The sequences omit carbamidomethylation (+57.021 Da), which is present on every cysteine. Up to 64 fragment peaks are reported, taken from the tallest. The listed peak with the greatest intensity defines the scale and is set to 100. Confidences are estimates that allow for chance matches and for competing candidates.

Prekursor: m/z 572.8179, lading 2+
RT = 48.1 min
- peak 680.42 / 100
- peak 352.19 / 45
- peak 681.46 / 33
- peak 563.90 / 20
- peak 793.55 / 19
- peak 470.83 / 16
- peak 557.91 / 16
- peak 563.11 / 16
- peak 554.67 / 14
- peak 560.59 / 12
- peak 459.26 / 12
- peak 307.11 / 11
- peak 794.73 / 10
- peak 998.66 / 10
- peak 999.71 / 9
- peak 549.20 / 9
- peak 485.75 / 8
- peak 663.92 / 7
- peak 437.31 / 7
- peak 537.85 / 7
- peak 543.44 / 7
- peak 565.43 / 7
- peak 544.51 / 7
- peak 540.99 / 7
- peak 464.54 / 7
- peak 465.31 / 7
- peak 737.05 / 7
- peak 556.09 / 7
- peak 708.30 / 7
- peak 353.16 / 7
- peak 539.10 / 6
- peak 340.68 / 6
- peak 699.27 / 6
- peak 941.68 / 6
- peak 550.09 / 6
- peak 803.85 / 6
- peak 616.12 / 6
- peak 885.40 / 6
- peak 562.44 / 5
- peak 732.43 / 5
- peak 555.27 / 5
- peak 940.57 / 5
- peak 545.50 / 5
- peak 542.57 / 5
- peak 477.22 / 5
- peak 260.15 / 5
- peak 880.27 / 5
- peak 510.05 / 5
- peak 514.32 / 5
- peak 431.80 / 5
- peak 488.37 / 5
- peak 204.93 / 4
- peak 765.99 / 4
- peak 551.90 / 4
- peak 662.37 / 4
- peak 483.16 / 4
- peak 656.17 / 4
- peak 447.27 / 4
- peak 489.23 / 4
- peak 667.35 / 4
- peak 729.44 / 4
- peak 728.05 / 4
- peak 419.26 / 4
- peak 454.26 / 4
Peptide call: GFFLPHWIK [very high]
PTMs: none
Calculated monoisotopic mass: 1143.6229 Da
Error: -1.5 ppm
Share of listed intensity explained: 49%
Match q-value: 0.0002
Protein match: Oxidoreductase, putative (Tb09.160.5260, Q38EM5)
Residues: 290-298
Protein's organism: Trypanosoma brucei
Residues whose order the peaks leave open: G1-F2, H6-W7
Fragment ions:
- peak 680.42 / 100 [y5]
- peak 352.19 / 45 [b3]
- peak 681.46 / 33 [y5 13C]
- peak 563.90 / 20 [prec-H2O²⁺]
- peak 793.55 / 19 [y6]
- peak 470.83 / 16 [y7²⁺]
- peak 557.91 / 16 [?]
- peak 563.11 / 16 [?]
- peak 554.67 / 14 [?]
- peak 560.59 / 12 [?]
- peak 459.26 / 12 [?]
- peak 307.11 / 11 [?]
- peak 794.73 / 10 [y6 13C]
- peak 998.66 / 10 [b8]
- peak 999.71 / 9 [?]
- peak 549.20 / 9 [?]
- peak 485.75 / 8 [?]
- peak 663.92 / 7 [?]
- peak 437.31 / 7 [a4]
- peak 537.85 / 7 [?]
- peak 543.44 / 7 [?]
- peak 565.43 / 7 [?]
- peak 544.51 / 7 [?]
- peak 540.99 / 7 [?]
- peak 464.54 / 7 [?]
- peak 465.31 / 7 [b4]
- peak 737.05 / 7 [?]
- peak 556.09 / 7 [?]
- peak 708.30 / 7 [?]
- peak 353.16 / 7 [b3 13C]
- peak 539.10 / 6 [?]
- peak 340.68 / 6 [?]
- peak 699.27 / 6 [?]
- peak 941.68 / 6 [?]
- peak 550.09 / 6 [?]
- peak 803.85 / 6 [?]
- peak 616.12 / 6 [?]
- peak 885.40 / 6 [b7]
- peak 562.44 / 5 [b5]
- peak 732.43 / 5 [?]
- peak 555.27 / 5 [?]
- peak 940.57 / 5 [y7]
- peak 545.50 / 5 [?]
- peak 542.57 / 5 [?]
- peak 477.22 / 5 [?]
- peak 260.15 / 5 [y2]
- peak 880.27 / 5 [?]
- peak 510.05 / 5 [?]
- peak 514.32 / 5 [?]
- peak 431.80 / 5 [?]
- peak 488.37 / 5 [?]
- peak 204.93 / 4 [?]
- peak 765.99 / 4 [?]
- peak 551.90 / 4 [?]
- peak 662.37 / 4 [?]
- peak 483.16 / 4 [?]
- peak 656.17 / 4 [?]
- peak 447.27 / 4 [b4-H2O]
- peak 489.23 / 4 [?]
- peak 667.35 / 4 [?]
- peak 729.44 / 4 [?]
- peak 728.05 / 4 [?]
- peak 419.26 / 4 [?]
- peak 454.26 / 4 [?]

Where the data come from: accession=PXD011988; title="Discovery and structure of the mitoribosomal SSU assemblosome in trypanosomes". Material from Trypanosoma brucei brucei TREU927 was analysed. Affinity-purified small subunit assembly intermediate of the Trypanosoma brucei mitochondrial ribosome was analysed by LC-MS/MS to inventory mitoribosomal proteins and maturation factors. The inventory supported a cryo-EM structure. No comparison groups are designed. The sample: strain: TREU927; material: affinity-purified mitoribosomal small subunit assembly intermediate. The sample was digested using trypsin. These spectra were measured on LTQ Orbitrap Elite. Fragment m/z values are accurate only to about 0.5.